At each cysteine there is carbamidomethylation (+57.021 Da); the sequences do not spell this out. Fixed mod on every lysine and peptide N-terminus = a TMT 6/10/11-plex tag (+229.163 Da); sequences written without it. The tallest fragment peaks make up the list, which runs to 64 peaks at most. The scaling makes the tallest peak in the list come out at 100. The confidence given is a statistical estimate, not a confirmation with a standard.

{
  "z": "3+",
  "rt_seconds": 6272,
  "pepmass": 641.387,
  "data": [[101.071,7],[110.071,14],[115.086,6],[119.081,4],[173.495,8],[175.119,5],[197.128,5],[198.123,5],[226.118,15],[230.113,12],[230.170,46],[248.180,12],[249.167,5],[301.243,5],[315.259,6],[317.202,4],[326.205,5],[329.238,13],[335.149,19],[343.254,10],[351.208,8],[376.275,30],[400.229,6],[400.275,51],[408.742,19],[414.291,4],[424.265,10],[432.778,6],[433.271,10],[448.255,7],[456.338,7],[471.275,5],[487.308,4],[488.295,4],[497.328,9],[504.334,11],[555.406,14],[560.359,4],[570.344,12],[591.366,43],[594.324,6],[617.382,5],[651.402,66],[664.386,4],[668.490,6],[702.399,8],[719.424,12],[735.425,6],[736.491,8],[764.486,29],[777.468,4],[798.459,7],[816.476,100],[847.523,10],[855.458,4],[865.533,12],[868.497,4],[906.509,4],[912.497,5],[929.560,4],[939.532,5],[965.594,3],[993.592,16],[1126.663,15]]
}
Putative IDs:
1. VAPPGLTQIPQSQK, probability 0.99
Matched intensity: 70%
Backbone bonds with an ion: 12 of 13
Measured neutral mass: 1921.139 Da
Order not fixed by the main ion series: P4-G5
Marked peaks: 101.071 is imm Q | 198.123 is int. PQ-CO | 226.118 is int. PQ | 230.113 is int. TQ | 230.170 is intact tag | 301.243 is a1 | 329.238 is b1 | 351.208 is y4-H2O(2+) | 376.275 is y1 | 400.229 is y5-NH3(2+) | 400.275 is b2 | 408.742 is y5(2+) | 487.308 is y2-NH3 | 497.328 is b3 | 504.334 is y2 | 591.366 is y3 | 594.324 is int. PPGLTQ | 651.402 is b5 | 702.399 is y4-NH3 | 719.424 is y4 | 736.491 is a6 | 764.486 is b6 | 798.459 is y5-H2O | 816.476 is y5 | 847.523 is b7-H2O | 865.533 is b7 | 929.560 is y6 | 965.594 is a8 | 993.592 is b8

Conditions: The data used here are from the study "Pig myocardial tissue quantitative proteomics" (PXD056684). Material from Sus scrofa domesticus was analysed. Sample conditions: strain: Large White; material: myocardial tissue. The protein sample was treated with trypsin for digestion. Fragmentation by HCD; spectra measured on Orbitrap Fusion.